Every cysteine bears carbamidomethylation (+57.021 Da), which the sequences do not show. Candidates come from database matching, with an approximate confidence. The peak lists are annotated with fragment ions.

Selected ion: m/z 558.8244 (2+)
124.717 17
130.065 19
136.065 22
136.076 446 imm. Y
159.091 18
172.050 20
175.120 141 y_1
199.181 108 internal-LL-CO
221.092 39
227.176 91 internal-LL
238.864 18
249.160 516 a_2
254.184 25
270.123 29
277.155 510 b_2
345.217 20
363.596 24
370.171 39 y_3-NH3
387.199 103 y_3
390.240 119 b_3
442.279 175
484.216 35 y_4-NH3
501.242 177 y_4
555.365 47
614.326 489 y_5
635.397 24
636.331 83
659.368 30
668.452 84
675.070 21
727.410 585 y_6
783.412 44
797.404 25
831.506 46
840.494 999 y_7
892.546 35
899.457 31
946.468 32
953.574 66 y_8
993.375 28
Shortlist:
  YLLLLNPDR	0.99
Precursor error: +0.3 ppm
Backbone bonds with an ion: 7 of 8
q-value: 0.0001
Protein: GDP-D-glucose phosphorylase 1 (LOC113500143, A0A7E5W818)
Location: 49-57
Stretches of unproven order: P7-D8

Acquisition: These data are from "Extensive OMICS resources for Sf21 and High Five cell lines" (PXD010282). Organisms in this study: Spodoptera frugiperda and Trichoplusia ni. Recorded for this sample: strain: High Five; material: cells; extract: tryptic peptides, high pH reversed-phase prefractionated; method: MaxQuant Andromeda peak list, HCD FTMS. The sample was digested using trypsin. Processing: isotope clusters collapsed and converted to charge 1; other peaks left as measured.